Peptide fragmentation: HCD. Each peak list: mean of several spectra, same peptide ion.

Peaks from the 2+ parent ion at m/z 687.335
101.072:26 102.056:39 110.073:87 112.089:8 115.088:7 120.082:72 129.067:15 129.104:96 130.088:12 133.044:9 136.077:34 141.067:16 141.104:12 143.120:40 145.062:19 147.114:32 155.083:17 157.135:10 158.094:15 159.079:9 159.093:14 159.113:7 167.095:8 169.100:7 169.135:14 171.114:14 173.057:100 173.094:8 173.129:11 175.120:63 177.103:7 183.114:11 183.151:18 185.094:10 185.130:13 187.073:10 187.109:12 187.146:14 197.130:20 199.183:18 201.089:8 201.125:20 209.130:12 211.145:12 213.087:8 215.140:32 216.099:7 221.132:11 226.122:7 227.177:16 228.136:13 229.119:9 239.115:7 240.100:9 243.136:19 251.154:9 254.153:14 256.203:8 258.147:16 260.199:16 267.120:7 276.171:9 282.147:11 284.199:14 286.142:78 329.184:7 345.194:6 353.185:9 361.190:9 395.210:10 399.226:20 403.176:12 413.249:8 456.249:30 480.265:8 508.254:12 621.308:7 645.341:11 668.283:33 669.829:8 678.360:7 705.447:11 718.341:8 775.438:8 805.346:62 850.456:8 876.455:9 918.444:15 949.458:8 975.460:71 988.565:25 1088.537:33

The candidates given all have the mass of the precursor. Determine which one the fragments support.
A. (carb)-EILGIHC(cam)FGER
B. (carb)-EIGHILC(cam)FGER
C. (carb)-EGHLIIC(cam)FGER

A ((carb)-EILGIHC(cam)FGER). b and y ions that find a matching peak: 13 for A, 7 for B and 5 for C.

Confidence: 99%
Assigned peaks: imm E at 102.056, imm H at 110.073, imm R-NH3 at 112.089, imm F at 120.082, imm C(cam) at 133.044, internal-LG-CO at 143.120, a1 at 145.062, y1-NH3 at 158.094, internal-GE-CO at 159.079, internal-LG at 171.114, b1 at 173.057, y1 at 175.120, internal-GE at 187.073, internal-IL-CO at 199.183, internal-IL at 227.177, internal-IH at 251.154, a2 at 258.147, internal-ILG at 284.199, b2 at 286.142, y3 at 361.190, b3 at 399.226, y6++ at 403.176, b4 at 456.249, y4 at 508.254, y5 at 668.283, y6 at 805.346, y7 at 918.444, y8 at 975.460, y9 at 1088.537